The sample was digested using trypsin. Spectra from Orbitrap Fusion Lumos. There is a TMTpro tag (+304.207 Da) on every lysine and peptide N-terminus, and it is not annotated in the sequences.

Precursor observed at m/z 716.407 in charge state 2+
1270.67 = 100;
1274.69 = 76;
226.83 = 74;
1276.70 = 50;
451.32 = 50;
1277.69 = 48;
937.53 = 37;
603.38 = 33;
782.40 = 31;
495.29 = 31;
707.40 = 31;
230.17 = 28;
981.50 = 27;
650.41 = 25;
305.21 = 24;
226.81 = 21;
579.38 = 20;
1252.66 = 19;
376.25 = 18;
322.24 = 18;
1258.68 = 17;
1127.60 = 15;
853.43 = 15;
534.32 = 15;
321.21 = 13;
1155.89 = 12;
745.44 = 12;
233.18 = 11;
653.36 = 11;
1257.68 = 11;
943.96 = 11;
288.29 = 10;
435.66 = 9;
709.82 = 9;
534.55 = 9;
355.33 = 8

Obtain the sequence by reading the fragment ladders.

Precursor record: m/z 716.407 | charge 2+ | neutral mass 1430.799 Da.

y-ion series, C-terminus onward, starting at 19.018 (water plus a proton):
y1 451.32: +432.30 = K(+304.21)
y2 579.38: +128.06 = Q
y3 650.41: +71.03 = A
y? 937.53: +287.12 = maybe T + W; order not shown
How far from the last y ion to MH+? 494.28 = W(+3.99) with the terminal +304.21

The b ions, taken from the N-terminus, build up from a proton (1.007):
b1 495.29: +494.28 = W(+3.99) with the terminal +304.21
b3 653.36: +158.07 = maybe A + S, or G + T; order not shown
b4 782.40: +129.04 = E
b5 853.43: +71.03 = A
b6 981.50: +128.07 = Q
Delta mass, final b ion to full peptide (MH+ minus water): 432.30 = K(+304.21)

Sequence with mass gaps: W[+3.9949][158.07 Da]EAQK.

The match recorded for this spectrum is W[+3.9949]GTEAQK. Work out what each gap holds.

158.07 = GT (calculated 158.069)
Whole peptide: calculated 1430.801 Da, measured 1430.799.

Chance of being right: 0.90
Fragment ions: cleaved tag 305.21, y1 451.32, b1 495.29, y2 579.38, y3 650.41, b3 653.36, precursor-18(2+) 707.40, b4 782.40, b5 853.43, y6 937.53, b6 981.50